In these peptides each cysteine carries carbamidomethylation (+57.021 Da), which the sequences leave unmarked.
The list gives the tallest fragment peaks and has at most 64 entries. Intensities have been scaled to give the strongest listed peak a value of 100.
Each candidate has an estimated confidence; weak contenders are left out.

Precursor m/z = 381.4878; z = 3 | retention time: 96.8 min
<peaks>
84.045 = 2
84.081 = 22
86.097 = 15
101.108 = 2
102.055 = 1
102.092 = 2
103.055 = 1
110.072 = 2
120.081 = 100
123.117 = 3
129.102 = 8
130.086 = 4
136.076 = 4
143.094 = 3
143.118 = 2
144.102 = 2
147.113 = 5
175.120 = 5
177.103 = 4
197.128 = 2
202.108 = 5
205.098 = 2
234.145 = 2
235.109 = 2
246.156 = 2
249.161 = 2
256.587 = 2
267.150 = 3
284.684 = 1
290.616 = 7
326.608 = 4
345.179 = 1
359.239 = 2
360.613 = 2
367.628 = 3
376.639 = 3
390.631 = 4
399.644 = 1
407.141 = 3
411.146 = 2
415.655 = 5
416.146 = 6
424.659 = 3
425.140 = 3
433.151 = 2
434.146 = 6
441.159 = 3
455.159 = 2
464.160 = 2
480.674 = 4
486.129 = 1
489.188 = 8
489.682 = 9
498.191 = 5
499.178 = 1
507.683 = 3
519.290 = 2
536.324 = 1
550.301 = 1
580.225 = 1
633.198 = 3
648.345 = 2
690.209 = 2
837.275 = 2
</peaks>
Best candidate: FFGFDQESK with a calcium ion in place of two protons (+37.947 Da); the site is not settled
Match probability: 0.90
Alternative assignments: -
Protein: Large ribosomal subunit protein uL18 (rpl-5, P49405)
Position in protein: 179-187
Precursor neutral mass: 1141.442 Da
Fragment assignments: 84.045: Imm-E-H2O | 84.081: Imm-K-NH3 | 101.108: Imm-K | 102.055: Imm-E | 120.081: Imm-F | 129.102: y1-H2O | 130.086: y1-NH3 | 147.113: y1 | 177.103: internal-FG-CO | 205.098: internal-FG | 234.145: y2 | 267.150: a2 | 345.179: y3-H2O | 415.655: y7-H2O²⁺ | 416.146: y7-NH3²⁺ | 424.659: y7²⁺ | 486.129: internal-GFD[Cation:Ca]Q | 489.188: y8-H2O²⁺ | 489.682: y8-NH3²⁺ | 498.191: y8²⁺

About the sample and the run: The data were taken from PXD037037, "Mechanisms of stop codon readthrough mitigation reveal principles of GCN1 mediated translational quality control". Organisms in this study: Caenorhabditis elegans and Homo sapiens. Enzyme used for proteolysis: trypsin. Instrument: Q Exactive HF, HCD.